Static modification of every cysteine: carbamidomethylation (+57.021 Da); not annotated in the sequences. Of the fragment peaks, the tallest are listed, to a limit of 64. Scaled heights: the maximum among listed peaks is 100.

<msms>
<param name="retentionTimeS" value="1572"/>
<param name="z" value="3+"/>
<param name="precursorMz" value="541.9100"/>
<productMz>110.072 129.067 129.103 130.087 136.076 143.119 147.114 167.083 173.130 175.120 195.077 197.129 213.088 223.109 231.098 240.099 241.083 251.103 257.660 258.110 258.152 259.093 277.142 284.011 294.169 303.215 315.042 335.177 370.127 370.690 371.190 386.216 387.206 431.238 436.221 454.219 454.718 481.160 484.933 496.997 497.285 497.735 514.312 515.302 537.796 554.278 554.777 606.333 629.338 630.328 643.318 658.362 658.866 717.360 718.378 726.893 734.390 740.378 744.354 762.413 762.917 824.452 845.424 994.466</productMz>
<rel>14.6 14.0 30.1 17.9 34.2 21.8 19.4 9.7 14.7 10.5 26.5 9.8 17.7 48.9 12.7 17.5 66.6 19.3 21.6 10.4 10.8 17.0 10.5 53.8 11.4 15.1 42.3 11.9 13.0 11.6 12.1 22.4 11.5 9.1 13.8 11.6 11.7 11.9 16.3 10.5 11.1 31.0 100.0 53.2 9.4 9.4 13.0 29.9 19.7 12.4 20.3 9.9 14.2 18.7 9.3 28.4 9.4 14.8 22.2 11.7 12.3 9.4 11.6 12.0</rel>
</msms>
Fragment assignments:
147.114	y1 +K
303.215	y2 +R
514.312	y4 +PN
257.660	y4(2+)
629.338	y5 +D
454.219	y7(2+) +YD
994.466	y8 +S
497.735	y8(2+)
554.278	y9(2+) +L
259.093	b2 +EE
129.103	y1-18
130.087	y1-17
497.285	y4-17
241.083	b2-18
370.127	b3-18
231.098	a2
481.160	int. SYDD
136.076	imm Y
454.718	y7(2+)+i
554.777	y9(2+)+i
Leading candidate: EEEQ[+0.9840]LSYDDPNRK
ID confidence: 98%
Next best: none close
Mods: deamidation on Q4 | Calculated monoisotopic mass: 1622.7060 Da | Error: +1.3 ppm | Matched intensity: 38% | Backbone bonds with an ion: 8 of 12 | Protein: Intraflagellar transport protein 70A (IFT70A, Q86WT1) | Protein positions: 527-539 | Taxon: Homo sapiens | Residues whose order the peaks leave open: E3-Q4, Y7-D8, P10-N11
Likely also present: VAHRPVTQQGLTGMK, 3+, precursor 541.63. Ions: y3 335.177, y4 436.221, y6 606.333, y7 734.390

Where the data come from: The analysed material came from Homo sapiens. Enzyme used for proteolysis: trypsin. The fragmentation method was HCD.